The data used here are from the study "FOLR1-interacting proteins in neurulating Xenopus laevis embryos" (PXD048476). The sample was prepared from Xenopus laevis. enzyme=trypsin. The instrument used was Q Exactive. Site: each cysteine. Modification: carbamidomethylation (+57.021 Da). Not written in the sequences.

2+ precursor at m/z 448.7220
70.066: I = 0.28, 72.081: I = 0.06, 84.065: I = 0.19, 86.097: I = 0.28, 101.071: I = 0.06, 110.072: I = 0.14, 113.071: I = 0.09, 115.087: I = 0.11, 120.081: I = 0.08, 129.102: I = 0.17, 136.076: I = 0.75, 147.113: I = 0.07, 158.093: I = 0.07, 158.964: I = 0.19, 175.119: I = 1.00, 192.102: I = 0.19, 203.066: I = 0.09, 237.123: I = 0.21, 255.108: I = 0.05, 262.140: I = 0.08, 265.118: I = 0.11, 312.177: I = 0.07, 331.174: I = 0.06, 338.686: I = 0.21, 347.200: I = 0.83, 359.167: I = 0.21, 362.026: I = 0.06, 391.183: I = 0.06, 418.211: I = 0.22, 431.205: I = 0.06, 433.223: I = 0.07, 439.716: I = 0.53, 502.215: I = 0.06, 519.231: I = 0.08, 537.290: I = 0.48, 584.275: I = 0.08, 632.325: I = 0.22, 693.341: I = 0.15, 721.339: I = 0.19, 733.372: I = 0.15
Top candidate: YTIQEDK
ID confidence: almost certain, 99%
Mods: none
Chemical formula: C39H61N9O15
Monoisotopic mass: 895.4287 Da
Mass error: +0.8 ppm
Matched intensity: 34%
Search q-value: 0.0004
Neutral mass: 895.429 Da
Order taken from the database: I3-Q4
Annotated peaks: 147.113: y(1), 262.140: y(2), 391.183: y(3), 632.325: y(5), 733.372: y(6), 265.118: b(2), 129.102: y(1)-H2O, 502.215: y(4)-NH3, 237.123: a(2), 439.716: parent-H2O++, 86.097: Imm-L/I, 101.071: Imm-Q, 136.076: Imm-Y